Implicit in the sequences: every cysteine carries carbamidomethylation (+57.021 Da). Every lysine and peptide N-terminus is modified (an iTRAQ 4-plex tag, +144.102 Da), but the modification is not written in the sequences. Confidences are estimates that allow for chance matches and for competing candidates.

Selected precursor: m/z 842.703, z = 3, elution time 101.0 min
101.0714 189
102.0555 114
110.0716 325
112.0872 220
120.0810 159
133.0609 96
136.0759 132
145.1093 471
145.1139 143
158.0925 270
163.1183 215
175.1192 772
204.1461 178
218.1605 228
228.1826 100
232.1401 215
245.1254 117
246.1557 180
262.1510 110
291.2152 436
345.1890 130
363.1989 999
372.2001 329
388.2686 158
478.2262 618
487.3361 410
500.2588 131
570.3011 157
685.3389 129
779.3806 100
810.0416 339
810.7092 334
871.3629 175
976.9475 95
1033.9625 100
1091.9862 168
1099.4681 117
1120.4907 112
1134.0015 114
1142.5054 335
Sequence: TGS[Phospho]QGQCTQVRVEFMDDTSR
P(correct): 95%
Alternatives: none in contention
Modified residues: phosphorylation on S3; Elemental formula: C95[13C]3H161N31[15N]O40PS2; Calculated mass: 2525.0798 Da; Explained intensity: 62%; Bond coverage: 7 of 19; Protein match: Small ribosomal subunit protein eS28 (Rps28, P62858); Position in protein: 21-40; Measured neutral mass: 2525.087 Da; Residues the ladder does not order: G2-R11, V12-E13, F14-D16
Assignments: 101.0714 (immonium Q), 102.0555 (immonium E), 112.0872 (immonium R-NH3), 120.0810 (immonium F), 145.1093 (whole tag), 158.0925 (y1-NH3), 175.1192 (y1), 218.1605 (a1), 245.1254 (y2-NH3), 246.1557 (b1), 262.1510 (y2), 345.1890 (y3-H2O), 363.1989 (y3), 372.2001 (b3-H3PO4), 478.2262 (y4), 500.2588 (b4-H3PO4), 685.3389 (b6-H3PO4), 779.3806 (b13-H3PO4^2+), 810.0416 (precursor-H3PO4^3+), 871.3629 (y7), 1091.9862 (y19-H3PO4^2+), 1099.4681 (y9)

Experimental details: Taxon: Mus musculus. Sample conditions: material: primary astrocytes; extract: singly phosphorylated peptides; fraction: 2. Cleavage enzyme: trypsin. The mass spectrometer used for acquisition was Q Exactive.